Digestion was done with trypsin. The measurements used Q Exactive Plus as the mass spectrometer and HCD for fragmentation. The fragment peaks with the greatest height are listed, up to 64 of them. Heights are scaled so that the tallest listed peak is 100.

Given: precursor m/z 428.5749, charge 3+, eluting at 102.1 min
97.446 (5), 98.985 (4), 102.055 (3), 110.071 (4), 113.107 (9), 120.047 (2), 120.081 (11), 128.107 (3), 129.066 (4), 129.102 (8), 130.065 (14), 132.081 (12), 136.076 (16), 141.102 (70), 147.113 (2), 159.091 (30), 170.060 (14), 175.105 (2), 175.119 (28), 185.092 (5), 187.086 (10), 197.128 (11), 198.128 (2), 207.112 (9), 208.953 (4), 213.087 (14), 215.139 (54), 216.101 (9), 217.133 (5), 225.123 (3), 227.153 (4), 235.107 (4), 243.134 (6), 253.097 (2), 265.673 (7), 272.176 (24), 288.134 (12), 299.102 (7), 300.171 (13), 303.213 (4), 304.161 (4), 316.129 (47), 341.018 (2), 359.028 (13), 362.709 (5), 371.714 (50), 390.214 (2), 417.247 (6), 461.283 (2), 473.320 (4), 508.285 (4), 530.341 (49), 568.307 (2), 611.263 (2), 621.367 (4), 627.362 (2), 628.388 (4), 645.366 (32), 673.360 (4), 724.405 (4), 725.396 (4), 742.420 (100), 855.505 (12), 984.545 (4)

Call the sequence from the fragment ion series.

From precursor m/z 428.5749 and charge 3+, the neutral mass comes to 1282.703 Da.

The y ions, taken from the C-terminus, build up from water plus a proton (19.018):
y1 175.119: +156.101 = R
y2 303.213: +128.094 = K
y4 473.320: +170.107 = tentatively A + V, or G + L/I, order unknown
y5 530.341: +57.021 = G
y6 645.366: +115.025 = D
y7 742.420: +97.054 = P
y8 855.505: +113.085 = L/I
y9 984.545: +129.040 = E
From the end of the y ladder to the whole peptide (MH+): 299.17 = tentatively L/I + W, order unknown

These steps get as far as [299.17 Da]ELPDG[170.107 Da]KR, leaving the gaps open. L stands for leucine or isoleucine, which have the same mass.

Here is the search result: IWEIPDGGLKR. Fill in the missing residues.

299.17: IW, 299.163 by calculation
170.107: GL, 170.106 by calculation
The peptide's calculated mass is 1282.703 Da.

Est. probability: 98%
Annotation: 102.055 = immonium E, 159.091 = immonium W, 175.119 = y1, 185.092 = int PD-CO, 213.087 = int PD, 215.139 = int EI-CO, 225.123 = int EI-H2O, 243.134 = int EI, 265.673 = y5++, 272.176 = a2, 288.134 = int WE-CO, 300.171 = b2, 303.213 = y2, 316.129 = int WE, 362.709 = y7-H2O++, 371.714 = y7++, 473.320 = y4, 530.341 = y5, 568.307 = int PDGGLK, 627.362 = y6-H2O, 645.366 = y6, 724.405 = y7-H2O, 725.396 = y7-NH3, 742.420 = y7, 855.505 = y8, 984.545 = y9